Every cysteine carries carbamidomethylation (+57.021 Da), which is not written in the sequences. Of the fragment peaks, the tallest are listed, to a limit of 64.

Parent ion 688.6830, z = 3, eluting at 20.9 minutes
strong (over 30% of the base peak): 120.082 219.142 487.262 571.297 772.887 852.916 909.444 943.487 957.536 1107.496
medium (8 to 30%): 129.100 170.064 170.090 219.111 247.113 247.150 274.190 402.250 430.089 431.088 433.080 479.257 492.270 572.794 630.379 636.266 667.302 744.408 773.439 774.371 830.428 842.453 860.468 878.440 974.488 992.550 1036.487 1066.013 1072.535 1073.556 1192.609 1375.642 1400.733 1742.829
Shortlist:
1. FVLCANCKNPETEIQIK | highly likely, 90%
Monoisotopic mass: 2063.0180 Da
Precursor error: +4.4 ppm
Share of listed intensity explained: 24%
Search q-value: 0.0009
Precursor neutral mass: 2063.027 Da
Ions assigned: 120.082 -> imm F, 129.100 -> y1-H2O+, 630.379 -> y5+, 667.302 -> b11++, 772.887 -> y13++, 842.453 -> y7-H2O+, 860.468 -> y7+, 909.444 -> y15++, 1107.496 -> b9+

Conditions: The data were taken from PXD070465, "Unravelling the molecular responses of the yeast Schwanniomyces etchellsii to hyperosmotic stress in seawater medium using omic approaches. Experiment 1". Schwanniomyces etchellsii was grown in freshwater-based (YPD) or seawater-based (SW-YPD) medium and sampled at different growth stages. Proteomes were compared to find molecular features behind its halotolerance. Sample conditions: organism: Schwanniomyces etchellsii; strain: CECT 11406; material: yeast cells. Enzyme used for proteolysis: trypsin. For these measurements the instrument was TripleTOF 6600+.